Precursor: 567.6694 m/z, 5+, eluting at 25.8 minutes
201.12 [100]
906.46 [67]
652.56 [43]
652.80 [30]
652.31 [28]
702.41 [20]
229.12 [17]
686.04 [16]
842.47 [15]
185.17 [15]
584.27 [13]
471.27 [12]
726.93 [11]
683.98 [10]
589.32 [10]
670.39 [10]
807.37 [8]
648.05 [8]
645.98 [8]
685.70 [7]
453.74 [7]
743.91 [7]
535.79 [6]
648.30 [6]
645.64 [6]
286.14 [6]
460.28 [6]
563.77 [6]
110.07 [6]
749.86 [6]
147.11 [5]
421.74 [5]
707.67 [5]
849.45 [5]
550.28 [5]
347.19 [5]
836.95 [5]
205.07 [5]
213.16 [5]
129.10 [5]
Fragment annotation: 563.77 (y9 2+), 749.86 (y12 2+), 807.37 (y13 2+), 584.27 (y14 3+), 645.64 (y16 3+), 683.98 (y17 3+), 707.67 (y18 3+), 229.12 (b2), 201.12 (a2), 110.07 (H immonium), 645.98 (y16 3+ iso1)
Top candidate: DIEREAADALHDKEDETAYREAMR
Conf.: 90%
Not ruled out: none close
Modifications: none
Molecular formula: C116H184N36O45S
Intensity explained: 33%
From protein: Uncharacterized protein (DVU_1980, Q72AL2)
Location: 28-51
Likely also present: DIGM[Oxidation]LELAEK, charge 2, m/z 567.79; its peaks: 147.11 (y1), 286.14 (b3), 347.19 (y3), 460.28 (y4), 589.32 (y5), 702.41 (y6), 849.45 (y7), 906.46 (y8)

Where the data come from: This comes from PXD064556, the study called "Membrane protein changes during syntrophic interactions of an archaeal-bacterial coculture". Species in the dataset: Nitratidesulfovibrio vulgaris str. Hildenborough and Methanococcus maripaludis S2. Recorded for this sample: material: whole cells; medium: CCMA medium, anaerobic, 37 °C; time: stationary phase. Digestion: trypsin. Spectra were recorded on Orbitrap Exploris 480 using HCD fragmentation.